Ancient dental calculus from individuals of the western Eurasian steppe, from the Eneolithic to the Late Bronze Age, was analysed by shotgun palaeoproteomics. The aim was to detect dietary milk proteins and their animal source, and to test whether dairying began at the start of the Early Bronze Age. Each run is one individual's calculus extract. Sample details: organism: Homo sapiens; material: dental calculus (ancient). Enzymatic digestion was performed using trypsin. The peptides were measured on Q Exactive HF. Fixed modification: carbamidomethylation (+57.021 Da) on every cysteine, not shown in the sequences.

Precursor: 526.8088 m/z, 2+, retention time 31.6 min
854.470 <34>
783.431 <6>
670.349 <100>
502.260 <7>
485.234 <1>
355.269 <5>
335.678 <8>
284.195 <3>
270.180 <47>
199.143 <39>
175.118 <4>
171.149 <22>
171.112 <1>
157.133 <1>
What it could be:
* VVALPAPTER 0.99
Modifications: none
Chemical formula: C47H81N13O14
Monoisotopic mass: 1051.6026 Da
Precursor mass error: +0.4 ppm
Explained intensity: 98%
Observed mass: 1051.603 Da
Order not fixed by the main ion series: P5-A6, P7-E9
Fragment ions:
854.470 <34> y8
783.431 <6> y7
670.349 <100> y6
502.260 <7> y4
485.234 <1> y4-NH3
355.269 <5> ?
335.678 <8> y6 2+
284.195 <3> int VAL
270.180 <47> b3
199.143 <39> b2
175.118 <4> y1
171.149 <22> a2
171.112 <1> int VA
157.133 <1> ?